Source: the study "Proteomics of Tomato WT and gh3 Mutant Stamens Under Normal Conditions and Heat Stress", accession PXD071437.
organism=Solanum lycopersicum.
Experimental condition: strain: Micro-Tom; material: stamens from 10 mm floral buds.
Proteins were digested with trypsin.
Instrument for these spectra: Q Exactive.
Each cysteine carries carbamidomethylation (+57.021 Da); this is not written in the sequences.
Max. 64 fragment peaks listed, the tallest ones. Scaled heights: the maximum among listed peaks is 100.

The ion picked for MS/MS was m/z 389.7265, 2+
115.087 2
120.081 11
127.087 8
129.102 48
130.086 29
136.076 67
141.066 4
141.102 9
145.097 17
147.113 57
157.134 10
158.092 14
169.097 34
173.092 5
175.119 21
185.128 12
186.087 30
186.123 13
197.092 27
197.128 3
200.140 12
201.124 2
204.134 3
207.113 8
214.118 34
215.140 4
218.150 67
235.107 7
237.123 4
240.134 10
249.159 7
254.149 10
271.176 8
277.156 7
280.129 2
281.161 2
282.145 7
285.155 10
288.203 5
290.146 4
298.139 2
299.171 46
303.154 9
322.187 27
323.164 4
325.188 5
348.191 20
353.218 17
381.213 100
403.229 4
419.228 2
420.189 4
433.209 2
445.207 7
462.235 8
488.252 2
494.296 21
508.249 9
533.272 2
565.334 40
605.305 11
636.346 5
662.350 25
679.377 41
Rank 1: VNAIYAK (firm)
Formula: C36H59N9O10; Theoretical neutral mass: 777.4385 Da; Mass error: -0.1 ppm; Matched intensity: 73%; Taxon: Solanum lycopersicum; Stretches of unproven order: none
Peak labels:
y_3: 381.213
Y immonium: 136.076
y_2: 218.150
y_1: 147.113
y_1-H2O: 129.102
internal NAI: 299.171
y_6: 679.377
y_5: 565.334
b_2: 214.118
internal NA: 186.087
y_1-NH3: 130.086
b_2-NH3: 197.092
y_6-NH3: 662.350
y_4: 494.296
internal AIY: 348.191
internal NA-CO: 158.092
a_2: 186.123
y_2-H2O: 200.140
internal AI: 185.128
b_3: 285.155
internal AI-CO: 157.134
internal YA-CO: 207.113
internal NAIY: 462.235
internal YA: 235.107
internal IY-CO: 249.159
internal IY: 277.156
y_2-NH3: 201.124
internal AIYA: 419.228